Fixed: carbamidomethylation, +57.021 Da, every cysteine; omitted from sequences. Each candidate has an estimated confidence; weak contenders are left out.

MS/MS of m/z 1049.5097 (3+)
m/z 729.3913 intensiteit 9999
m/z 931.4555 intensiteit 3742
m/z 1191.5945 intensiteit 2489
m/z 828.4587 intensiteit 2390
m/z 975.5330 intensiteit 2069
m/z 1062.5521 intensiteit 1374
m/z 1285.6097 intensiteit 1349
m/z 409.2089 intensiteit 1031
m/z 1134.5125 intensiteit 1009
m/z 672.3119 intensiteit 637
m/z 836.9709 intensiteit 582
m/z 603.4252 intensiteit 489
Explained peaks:
y6: 729.3913
y7 +V: 828.4587
y8 +F: 975.5330
y9 +S: 1062.5521
y10 +E: 1191.5945
y16++: 931.4555
b11: 1285.6097
PPVD internal: 409.2089
Match: LINSLNWAEDEPPVDFDESFVPSLQER
Estimated probability: 60%
Could also be: none of these (confidence 40%)

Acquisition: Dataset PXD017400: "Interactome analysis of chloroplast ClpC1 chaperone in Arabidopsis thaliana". The sample comes from Arabidopsis thaliana. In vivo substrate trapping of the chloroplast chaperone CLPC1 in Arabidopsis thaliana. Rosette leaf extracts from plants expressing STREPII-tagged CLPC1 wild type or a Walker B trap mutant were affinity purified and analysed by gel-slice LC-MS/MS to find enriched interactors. Recorded for this sample: material: rosette leaf, StrepTactin affinity eluate. Protein digestion was performed with trypsin. Note that the instrument was Q Exactive.